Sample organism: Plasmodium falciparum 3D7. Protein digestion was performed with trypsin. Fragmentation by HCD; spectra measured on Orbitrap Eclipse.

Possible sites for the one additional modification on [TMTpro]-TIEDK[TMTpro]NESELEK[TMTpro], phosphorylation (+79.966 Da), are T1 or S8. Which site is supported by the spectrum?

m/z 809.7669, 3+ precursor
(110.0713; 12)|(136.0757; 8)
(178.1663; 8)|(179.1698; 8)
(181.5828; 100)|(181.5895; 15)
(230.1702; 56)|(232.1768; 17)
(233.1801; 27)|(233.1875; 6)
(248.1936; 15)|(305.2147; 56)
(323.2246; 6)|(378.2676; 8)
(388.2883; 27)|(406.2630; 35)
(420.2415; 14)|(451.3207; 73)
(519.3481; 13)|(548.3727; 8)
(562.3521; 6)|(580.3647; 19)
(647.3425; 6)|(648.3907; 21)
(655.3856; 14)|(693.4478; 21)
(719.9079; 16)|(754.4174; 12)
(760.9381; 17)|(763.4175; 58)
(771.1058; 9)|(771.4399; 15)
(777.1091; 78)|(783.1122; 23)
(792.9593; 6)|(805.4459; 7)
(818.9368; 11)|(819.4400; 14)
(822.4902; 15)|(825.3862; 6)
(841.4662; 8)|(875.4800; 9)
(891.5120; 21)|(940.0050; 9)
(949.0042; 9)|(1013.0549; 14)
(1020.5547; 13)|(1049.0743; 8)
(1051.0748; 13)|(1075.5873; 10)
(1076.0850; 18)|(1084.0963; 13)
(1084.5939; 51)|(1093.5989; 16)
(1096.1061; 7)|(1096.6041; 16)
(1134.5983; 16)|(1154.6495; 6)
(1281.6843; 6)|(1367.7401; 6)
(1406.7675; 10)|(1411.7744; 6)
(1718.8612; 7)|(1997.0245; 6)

With the modification at S8, the peptide reads [TMTpro]-TIEDK[TMTpro]NES[Phospho]ELEK[TMTpro]. The assignment to S8 agrees with b1 at 406.2630, b3 at 648.3907 and b4 at 763.4175, while the assignment to T1 does not.

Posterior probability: 0.99
What each peak is: 777.1091 precursor-H3PO4 3+, 451.3207 y1, 763.4175 b4, 305.2147 whole tag, 406.2630 b1, 648.3907 b3, 891.5120 y5-H3PO4, 693.4478 y3, 580.3647 y2, 1134.5983 y7-H3PO4, 719.9079 b7 2+, 822.4902 y4, 655.3856 b6 2+, 819.4400 b9-H3PO4 2+ isotope, 519.3481 b2, 1020.5547 y6-H3PO4, 754.4174 b8-H3PO4 2+, 818.9368 b9-H3PO4 2+, 875.4800 b10-H3PO4 2+, 940.0050 b11-H3PO4 2+, 841.4662 y9-H3PO4 2+, 378.2676 a1, 562.3521 y2-H2O